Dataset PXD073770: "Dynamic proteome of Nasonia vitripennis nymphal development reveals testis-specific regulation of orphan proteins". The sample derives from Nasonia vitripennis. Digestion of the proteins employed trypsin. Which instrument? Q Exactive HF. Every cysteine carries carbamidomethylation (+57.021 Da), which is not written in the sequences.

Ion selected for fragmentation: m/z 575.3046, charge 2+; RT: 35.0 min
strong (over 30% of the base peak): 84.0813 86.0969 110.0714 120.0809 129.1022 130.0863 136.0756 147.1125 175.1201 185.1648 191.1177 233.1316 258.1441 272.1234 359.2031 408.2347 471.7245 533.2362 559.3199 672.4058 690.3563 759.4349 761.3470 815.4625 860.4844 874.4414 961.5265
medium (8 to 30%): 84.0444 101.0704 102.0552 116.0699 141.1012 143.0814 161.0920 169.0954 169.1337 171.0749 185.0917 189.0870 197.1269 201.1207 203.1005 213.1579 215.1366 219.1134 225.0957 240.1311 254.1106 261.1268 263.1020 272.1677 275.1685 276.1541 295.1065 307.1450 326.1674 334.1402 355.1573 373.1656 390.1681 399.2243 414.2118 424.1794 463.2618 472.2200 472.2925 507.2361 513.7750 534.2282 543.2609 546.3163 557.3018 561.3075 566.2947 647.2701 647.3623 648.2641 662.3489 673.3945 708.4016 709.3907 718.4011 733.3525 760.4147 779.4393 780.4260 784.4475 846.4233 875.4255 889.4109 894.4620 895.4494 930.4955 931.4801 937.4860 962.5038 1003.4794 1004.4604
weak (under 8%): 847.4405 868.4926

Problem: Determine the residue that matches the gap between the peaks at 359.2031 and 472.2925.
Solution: That is a gap of 113.0894, so it matches leucine or isoleucine (L/I) (residue mass 113.0841).

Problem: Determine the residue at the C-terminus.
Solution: Arginine, i.e. R.

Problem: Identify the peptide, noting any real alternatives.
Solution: STTTSISISPR
Match confidence: 0.90

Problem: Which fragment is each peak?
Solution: 86.0969 L/I immonium, 161.0920 a2, 171.0749 b2-H2O, 175.1201 y1, 189.0870 b2, 272.1234 b3-H2O, 272.1677 y2, 359.2031 y3, 373.1656 b4-H2O, 472.2925 y4, 559.3199 y5, 566.2947 precursor-H2O²⁺, 672.4058 y6, 759.4349 y7, 860.4844 y8, 961.5265 y9
Another precursor seems to contribute: FRDDGGLLEK (2+), giving 147.1125 y1, 276.1541 y2, 534.2282 b4, 846.4233 y8, 874.4414 b8, 1003.4794 b9